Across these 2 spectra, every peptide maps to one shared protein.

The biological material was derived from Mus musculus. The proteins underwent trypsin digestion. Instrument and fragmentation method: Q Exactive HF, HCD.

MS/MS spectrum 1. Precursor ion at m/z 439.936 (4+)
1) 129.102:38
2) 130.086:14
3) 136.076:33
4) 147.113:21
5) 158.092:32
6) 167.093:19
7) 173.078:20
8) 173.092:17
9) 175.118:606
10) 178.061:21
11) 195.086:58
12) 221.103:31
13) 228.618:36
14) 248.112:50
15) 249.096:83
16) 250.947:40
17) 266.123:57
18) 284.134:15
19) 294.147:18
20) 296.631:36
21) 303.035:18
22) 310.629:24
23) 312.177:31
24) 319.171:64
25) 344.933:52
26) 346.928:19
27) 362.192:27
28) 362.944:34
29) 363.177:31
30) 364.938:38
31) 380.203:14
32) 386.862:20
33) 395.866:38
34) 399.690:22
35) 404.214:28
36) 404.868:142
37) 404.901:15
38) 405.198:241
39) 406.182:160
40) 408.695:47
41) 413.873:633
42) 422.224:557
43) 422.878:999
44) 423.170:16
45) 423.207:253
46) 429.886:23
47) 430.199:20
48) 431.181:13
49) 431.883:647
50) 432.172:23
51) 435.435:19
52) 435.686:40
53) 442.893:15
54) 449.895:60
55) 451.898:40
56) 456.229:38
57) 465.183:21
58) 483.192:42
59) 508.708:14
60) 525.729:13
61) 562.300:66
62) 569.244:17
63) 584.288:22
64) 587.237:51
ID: HGSGSGHSSSYEQHGSR
Confidence: almost certain
Assigned peaks: {"y1": 175.118, "y3": 319.171, "y4": 456.229, "y4^2": 228.618, "y5": 584.288, "y9^2": 525.729, "y10^2": 569.244, "b2": 195.086, "b6": 483.192, "b7^2": 310.629, "y1-NH3": 158.092, "y5-NH3^2": 284.134, "b6-H2O": 465.183, "b10-H2O^2": 432.172, "a2": 167.093, "precursor-H2O^4": 435.435, "precursor-NH3^4": 435.686, "immonium Y": 136.076}

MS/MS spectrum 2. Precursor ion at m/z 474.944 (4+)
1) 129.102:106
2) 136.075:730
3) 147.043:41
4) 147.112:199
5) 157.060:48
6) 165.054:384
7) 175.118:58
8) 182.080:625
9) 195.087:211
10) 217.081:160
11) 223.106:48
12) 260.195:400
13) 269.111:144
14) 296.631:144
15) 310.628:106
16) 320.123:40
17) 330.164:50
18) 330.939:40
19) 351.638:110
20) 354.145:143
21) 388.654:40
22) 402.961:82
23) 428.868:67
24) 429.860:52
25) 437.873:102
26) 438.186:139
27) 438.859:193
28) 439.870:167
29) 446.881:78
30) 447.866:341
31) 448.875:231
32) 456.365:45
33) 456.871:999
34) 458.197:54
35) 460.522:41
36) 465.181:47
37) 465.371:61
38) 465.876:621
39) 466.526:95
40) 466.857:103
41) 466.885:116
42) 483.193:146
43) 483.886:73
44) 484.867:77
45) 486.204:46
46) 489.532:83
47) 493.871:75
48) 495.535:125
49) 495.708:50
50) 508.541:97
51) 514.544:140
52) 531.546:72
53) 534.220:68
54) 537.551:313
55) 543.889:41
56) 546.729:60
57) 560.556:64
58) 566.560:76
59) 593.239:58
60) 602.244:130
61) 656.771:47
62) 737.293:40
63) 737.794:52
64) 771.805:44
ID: HGSGSGHSSSHGQHGSGSSY
Confidence: almost certain
Assigned peaks: {"y1": 182.080, "y2": 269.111, "b2": 195.087, "b6": 483.193, "b7^2": 310.628, "b8^2": 354.145, "b13^2": 602.244, "b15^3": 466.526, "b16^3": 495.535, "b17^3": 514.544, "b6-H2O": 465.181, "b9-H2O^2": 388.654, "b13-H2O^2": 593.239, "immonium Y": 136.075, "b15^3+i": 466.857}

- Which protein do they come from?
  Hornerin (HRNR, Q86YZ3, Homo sapiens).